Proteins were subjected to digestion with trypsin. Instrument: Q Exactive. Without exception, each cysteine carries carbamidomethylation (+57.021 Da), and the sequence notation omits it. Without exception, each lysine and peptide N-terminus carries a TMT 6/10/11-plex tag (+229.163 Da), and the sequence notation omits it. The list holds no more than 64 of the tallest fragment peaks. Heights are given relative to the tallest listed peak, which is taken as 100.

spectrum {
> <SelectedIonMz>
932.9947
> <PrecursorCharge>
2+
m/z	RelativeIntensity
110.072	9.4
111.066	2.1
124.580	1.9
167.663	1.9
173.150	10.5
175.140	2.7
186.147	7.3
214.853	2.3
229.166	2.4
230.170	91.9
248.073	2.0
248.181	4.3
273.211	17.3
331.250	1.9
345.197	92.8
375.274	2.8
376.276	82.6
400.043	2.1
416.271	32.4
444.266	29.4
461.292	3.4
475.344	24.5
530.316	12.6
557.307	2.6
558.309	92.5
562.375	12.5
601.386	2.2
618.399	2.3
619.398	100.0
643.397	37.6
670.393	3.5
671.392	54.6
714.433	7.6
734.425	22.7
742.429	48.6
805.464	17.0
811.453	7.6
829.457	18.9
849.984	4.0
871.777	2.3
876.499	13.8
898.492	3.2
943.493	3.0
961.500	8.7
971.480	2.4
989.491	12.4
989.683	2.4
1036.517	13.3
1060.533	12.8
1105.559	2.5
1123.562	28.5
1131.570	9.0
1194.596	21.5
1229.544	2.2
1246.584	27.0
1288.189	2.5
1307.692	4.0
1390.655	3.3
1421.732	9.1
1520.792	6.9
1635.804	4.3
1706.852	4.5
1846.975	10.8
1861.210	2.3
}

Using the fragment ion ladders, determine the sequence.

Taking the precursor at m/z 932.9947 with its charge of 2+, we get a neutral mass of 1863.975 Da.

y ions in order from the C-terminus, measured from water plus a proton (19.018):
y1 376.276: +357.258 = K(+229.16)
y2 475.344: +99.068 = V
y3 562.375: +87.031 = S
y4 619.398: +57.023 = G
y5 734.425: +115.027 = D
y6 805.464: +71.039 = A
y7 876.499: +71.035 = A
y9 1123.562: +247.063 = perhaps C(+57.02) + S (order unknown)
y10 1194.596: +71.034 = A
y11 1307.692: +113.096 = L/I
y12 1421.732: +114.040 = N
y13 1520.792: +99.060 = V
From: last y ion; to: whole peptide (MH+); difference: 344.19 = D with the terminal +229.16

b series, read from the N-terminus, starting from a proton (1.007):
b1 345.197: +344.190 = D with the terminal +229.16
b2 444.266: +99.069 = V
b3 558.309: +114.043 = N
b4 671.392: +113.083 = L/I
b5 742.429: +71.037 = A
b6 829.457: +87.028 = S
b7 989.491: +160.034 = C(+57.02)
b8 1060.533: +71.042 = A
b9 1131.570: +71.037 = A
b10 1246.584: +115.014 = D
b12 1390.655: +144.071 = perhaps G + S (order unknown)
(MH+ - H2O) less the final b ion: 456.32 = perhaps K(+229.16) + V (order unknown)

Match = DVNLASCAADGSVK, mass (calc.) = 1863.977 Da. Note that the steps do not separate L from I.

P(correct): 99%
Explained peaks:
y1: 376.276
y2: 475.344
y3: 562.375
y4: 619.398
y5: 734.425
y6: 805.464
y7: 876.499
y9: 1123.562
y10: 1194.596
y11: 1307.692
y12: 1421.732
y13: 1520.792
b1: 345.197
b2: 444.266
b3: 558.309
b4: 671.392
b5: 742.429
b6: 829.457
b7: 989.491
b8: 1060.533
b9: 1131.570
b10: 1246.584
b12: 1390.655
y4-H2O: 601.386
y9-H2O: 1105.559
b6-H2O: 811.453
b7-H2O: 971.480
a2: 416.271
a3: 530.316
a4: 643.397
a5: 714.433
a7: 961.500
whole tag: 230.170